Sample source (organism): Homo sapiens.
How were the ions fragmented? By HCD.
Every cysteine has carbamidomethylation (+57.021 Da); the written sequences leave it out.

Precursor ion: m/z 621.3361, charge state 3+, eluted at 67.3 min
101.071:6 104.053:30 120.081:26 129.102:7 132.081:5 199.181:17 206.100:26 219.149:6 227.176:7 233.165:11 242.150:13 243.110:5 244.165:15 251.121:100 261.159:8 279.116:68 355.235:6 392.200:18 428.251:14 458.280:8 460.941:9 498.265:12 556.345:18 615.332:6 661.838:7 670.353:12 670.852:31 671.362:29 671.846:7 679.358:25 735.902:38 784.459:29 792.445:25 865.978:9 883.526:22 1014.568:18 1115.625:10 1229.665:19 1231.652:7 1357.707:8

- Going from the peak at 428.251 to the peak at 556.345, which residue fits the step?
  Spacing 128.094 -> lysine (K), residue mass 128.095.

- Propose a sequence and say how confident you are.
  1) MFIIQNTMVLDKPSPK 0.99

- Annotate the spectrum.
  a2+ 251.12
b2+ 279.12
y13++ 735.90
y12-NH3++ 670.85
immonium M 104.05
y7+ 784.46
immonium F 120.08
y12++ 679.36
y14++ 792.45
y8+ 883.53
y11+ 1229.67
y5+ 556.35
y9+ 1014.57
b3+ 392.20
internal-II-CO 199.18
y2+ 244.17
y4+ 428.25
internal-IQ 242.15
y12-H2O++ 670.35
internal-FI-CO 233.17
y15++ 865.98
internal-FI 261.16
y12+ 1357.71
internal-II 227.18
y1-H2O+ 129.10
internal-IIQ 355.24
immonium Q 101.07
y11++ 615.33
internal-QN 243.11